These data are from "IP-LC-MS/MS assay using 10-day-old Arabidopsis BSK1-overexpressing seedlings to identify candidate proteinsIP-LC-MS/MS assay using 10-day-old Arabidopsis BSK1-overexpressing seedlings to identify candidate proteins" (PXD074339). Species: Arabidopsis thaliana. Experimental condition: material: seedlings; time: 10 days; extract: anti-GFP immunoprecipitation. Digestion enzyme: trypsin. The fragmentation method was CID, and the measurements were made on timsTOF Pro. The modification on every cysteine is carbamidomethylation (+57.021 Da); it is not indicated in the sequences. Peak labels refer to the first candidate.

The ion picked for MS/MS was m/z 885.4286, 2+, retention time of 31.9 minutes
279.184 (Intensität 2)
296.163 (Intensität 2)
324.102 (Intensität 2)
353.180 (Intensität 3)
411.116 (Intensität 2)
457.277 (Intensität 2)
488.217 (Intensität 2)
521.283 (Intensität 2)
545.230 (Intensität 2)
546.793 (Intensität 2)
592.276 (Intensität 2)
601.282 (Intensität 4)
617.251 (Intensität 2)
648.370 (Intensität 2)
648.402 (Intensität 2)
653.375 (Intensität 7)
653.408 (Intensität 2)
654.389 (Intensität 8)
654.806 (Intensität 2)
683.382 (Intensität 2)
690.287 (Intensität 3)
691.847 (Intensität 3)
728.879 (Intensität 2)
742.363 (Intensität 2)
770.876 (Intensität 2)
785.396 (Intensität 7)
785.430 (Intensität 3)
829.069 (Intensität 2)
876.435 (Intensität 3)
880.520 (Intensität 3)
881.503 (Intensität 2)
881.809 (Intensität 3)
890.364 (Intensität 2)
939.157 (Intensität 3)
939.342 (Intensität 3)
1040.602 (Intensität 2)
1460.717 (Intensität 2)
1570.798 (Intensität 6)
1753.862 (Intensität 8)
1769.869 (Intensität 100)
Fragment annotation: 785.396 [y_14++]; 601.282 [b_6]; 353.180 [b_4-H2O]; 876.435 [prec-H2O++]; 890.364 [b_8]; 296.163 [b_3-H2O]
Leading candidate: EAIGTEECPASSIHLR (about even)
Precursor neutral mass: 1768.843 Da